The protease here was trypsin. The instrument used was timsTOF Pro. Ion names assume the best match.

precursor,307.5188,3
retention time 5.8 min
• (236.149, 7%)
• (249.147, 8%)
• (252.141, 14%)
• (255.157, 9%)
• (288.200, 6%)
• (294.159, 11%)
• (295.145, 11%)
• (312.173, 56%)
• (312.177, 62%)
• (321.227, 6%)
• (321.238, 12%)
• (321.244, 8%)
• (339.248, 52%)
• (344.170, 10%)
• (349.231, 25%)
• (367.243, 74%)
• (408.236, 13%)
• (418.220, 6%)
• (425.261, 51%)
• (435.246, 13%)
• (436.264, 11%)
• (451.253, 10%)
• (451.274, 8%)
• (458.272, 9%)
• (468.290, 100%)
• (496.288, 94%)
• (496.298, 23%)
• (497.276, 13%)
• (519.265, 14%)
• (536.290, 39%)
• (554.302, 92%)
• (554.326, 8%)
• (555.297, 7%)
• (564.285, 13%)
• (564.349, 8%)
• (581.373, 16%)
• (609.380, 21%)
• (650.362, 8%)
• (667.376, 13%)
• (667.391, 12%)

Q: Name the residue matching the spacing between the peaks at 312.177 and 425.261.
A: The gap equals 113.084 and corresponds to leucine or isoleucine (L/I), which has a residue mass of 113.084.

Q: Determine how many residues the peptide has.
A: 7 amino acid residues.

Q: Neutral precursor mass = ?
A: Computed: 919.535 Da. Method: (m/z − 1.00728) × 3.

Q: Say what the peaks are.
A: [(312.18, "y2 +HR"), (425.26, "y3 +I"), (554.30, "y4 +E"), (667.39, "y5 +I"), (367.24, "b3 +RPI"), (496.29, "b4 +E"), (609.38, "b5 +I"), (295.15, "y2-17"), (408.24, "y3-17"), (536.29, "y4-18"), (650.36, "y5-17"), (236.15, "b2-18"), (349.23, "b3-18"), (339.25, "a3"), (468.29, "a4"), (581.37, "a5")]

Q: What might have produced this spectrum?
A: RPIEIHR
Certainty: 0.99

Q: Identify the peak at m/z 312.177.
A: The peak at m/z 312.177 comes from y2, that is, the last 2 residues (HR), charge 1+.

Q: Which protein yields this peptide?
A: Uncharacterized protein (CCNA_01480, A0A0H3C815), residues 62 to 68.